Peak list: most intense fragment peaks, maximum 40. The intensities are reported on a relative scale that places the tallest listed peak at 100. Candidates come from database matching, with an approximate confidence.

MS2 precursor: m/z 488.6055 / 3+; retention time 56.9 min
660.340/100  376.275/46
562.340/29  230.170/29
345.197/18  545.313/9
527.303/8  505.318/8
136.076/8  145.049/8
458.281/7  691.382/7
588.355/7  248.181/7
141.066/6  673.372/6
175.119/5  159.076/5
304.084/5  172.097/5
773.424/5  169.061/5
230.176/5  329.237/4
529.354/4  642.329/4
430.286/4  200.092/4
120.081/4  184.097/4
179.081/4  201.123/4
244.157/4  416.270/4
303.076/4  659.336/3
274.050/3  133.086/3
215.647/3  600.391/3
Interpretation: [TMT6plex]-DISDIEGEK[TMT6plex]
How sure: very strong, 99%
Other candidates: nothing close
Modified residues: a TMT 6/10/11-plex tag on the N-terminus and a TMT 6/10/11-plex tag on K9
Elemental formula: C57[13C]8H108N12[15N]2O23
Monoisotopic mass: 1462.7921 Da
Share of listed intensity explained: 72%
Backbone bonds with an ion: 8 of 8
Protein match: Hexokinase-2 (HK2, P52789)
Residues: 338-346
Residues the ladder does not order: none
Annotation: 201.123 [int IS], 230.170 [intact tag], 244.157 [y2-H2O^2+], 345.197 [b1], 376.275 [y1], 430.286 [a2], 458.281 [b2], 505.318 [y2], 527.303 [b3-H2O], 545.313 [b3], 562.340 [y3], 642.329 [b4-H2O], 660.340 [b4], 673.372 [y4-H2O], 691.382 [y4], 773.424 [b5]

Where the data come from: The analysed material came from Homo sapiens. Experimental condition: run type: fraction series; material: cells; fraction: 1. Digestion was done with trypsin. Instrument and fragmentation method: Q Exactive HF, HCD.